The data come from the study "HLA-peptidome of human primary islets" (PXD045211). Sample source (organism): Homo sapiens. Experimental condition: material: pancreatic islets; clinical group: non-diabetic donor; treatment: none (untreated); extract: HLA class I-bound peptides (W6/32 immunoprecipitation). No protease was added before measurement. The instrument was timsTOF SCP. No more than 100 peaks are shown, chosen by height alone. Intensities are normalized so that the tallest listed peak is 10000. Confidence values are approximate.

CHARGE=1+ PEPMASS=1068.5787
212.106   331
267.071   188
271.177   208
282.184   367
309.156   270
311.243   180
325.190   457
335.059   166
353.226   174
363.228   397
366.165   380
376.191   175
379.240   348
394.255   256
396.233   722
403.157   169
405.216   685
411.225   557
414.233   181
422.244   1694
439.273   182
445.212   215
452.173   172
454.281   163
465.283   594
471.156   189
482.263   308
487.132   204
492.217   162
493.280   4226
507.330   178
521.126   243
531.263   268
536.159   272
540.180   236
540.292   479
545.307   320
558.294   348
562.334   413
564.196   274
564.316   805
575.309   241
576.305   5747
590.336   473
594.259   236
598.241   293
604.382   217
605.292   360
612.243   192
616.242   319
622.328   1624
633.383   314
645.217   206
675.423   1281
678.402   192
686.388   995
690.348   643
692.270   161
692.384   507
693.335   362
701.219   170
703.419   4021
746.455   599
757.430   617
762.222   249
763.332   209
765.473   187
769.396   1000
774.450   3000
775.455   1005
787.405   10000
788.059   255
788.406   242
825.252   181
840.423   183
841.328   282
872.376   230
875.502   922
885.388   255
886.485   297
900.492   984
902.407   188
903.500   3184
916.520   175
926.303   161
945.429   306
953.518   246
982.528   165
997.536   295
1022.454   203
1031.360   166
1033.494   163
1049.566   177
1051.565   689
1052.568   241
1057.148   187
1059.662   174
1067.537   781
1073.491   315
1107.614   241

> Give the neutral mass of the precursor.
1067.571 Da, from (m/z − 1.00728) × 1.

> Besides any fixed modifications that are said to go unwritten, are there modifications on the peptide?
None.

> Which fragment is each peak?
366.165 -> y(3) +AEF, 576.305 -> y(5) +PL, 690.348 -> y(6) +N, 787.405 -> y(7) +P, 900.492 -> y(8) +L, 997.536 -> y(9) +P, 282.184 -> b(3) +APL, 379.240 -> b(4) +P, 493.280 -> b(5) +N, 590.336 -> b(6) +P, 703.419 -> b(7) +L, 774.450 -> b(8) +A, 903.500 -> b(9) +E, 558.294 -> y(5)-H2O, 769.396 -> y(7)-H2O, 686.388 -> b(7)-NH3, 757.430 -> b(8)-NH3, 886.485 -> b(9)-NH3, 465.283 -> a(5), 562.334 -> a(6), 675.423 -> a(7), 746.455 -> a(8), 875.502 -> a(9), 1051.565 -> precursor-NH3, 212.106 -> int PN, 309.156 -> int PNP, 325.190 -> int LPN, 396.233 -> int NPLA, 411.225 -> int PLAE, 422.244 -> int PLPN, 622.328 -> int PNPLAE, 775.455 -> b(8)+i, 788.406 -> y(7)+i, 1052.568 -> precursor-NH3+i

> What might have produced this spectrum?
APLPNPLAEF, 0.99

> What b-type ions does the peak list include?
b3, b4, b5, b6, b7, b8 and b9.

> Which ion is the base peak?
The peak at m/z 787.405 is assigned to y(7), which represents the last 7 residues (PNPLAEF), charge 1+.

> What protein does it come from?
Kelch-like protein 42 (KLHL42, Q9P2K6), residues 328 to 337.